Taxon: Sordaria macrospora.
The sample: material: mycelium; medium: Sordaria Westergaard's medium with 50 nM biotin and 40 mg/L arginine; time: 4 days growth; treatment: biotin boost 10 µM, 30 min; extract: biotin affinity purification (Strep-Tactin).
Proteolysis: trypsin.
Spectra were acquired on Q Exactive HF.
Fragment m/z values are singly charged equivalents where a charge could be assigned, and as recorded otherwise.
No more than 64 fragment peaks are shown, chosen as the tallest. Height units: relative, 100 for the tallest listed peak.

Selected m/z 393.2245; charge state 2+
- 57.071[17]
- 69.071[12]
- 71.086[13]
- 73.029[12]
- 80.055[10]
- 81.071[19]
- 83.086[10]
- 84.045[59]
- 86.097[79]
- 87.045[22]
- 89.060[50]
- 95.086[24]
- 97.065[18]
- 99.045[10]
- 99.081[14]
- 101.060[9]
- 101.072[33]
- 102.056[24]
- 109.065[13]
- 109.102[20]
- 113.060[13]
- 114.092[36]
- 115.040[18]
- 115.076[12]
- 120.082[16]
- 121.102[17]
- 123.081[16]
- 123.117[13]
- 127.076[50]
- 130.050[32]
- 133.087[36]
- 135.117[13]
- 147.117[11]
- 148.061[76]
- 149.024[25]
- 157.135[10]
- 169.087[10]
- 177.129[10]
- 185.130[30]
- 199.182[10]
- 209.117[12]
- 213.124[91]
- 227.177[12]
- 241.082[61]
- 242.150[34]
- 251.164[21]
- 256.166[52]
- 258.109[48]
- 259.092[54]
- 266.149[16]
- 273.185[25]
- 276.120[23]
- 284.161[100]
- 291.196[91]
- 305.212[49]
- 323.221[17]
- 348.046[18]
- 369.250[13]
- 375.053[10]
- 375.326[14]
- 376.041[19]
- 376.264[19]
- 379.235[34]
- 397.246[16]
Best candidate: [+27.9949]-IAALLQE, probability 70%
Observed mass: 784.434 Da
Peak annotations:
  284.161 b3
  213.124 b2
  86.097 Imm-L/I
  148.061 y1
  84.045 Imm-E-H2O
  259.092 y2-NH3
  256.166 a3
  258.109 y2-H2O
  114.092 a1
  379.235 b4-H2O
  101.072 Imm-Q
  130.050 y1-H2O
  185.130 a2
  102.056 Imm-E
  276.120 y2
  397.246 b4
  266.149 b3-H2O
  369.250 a4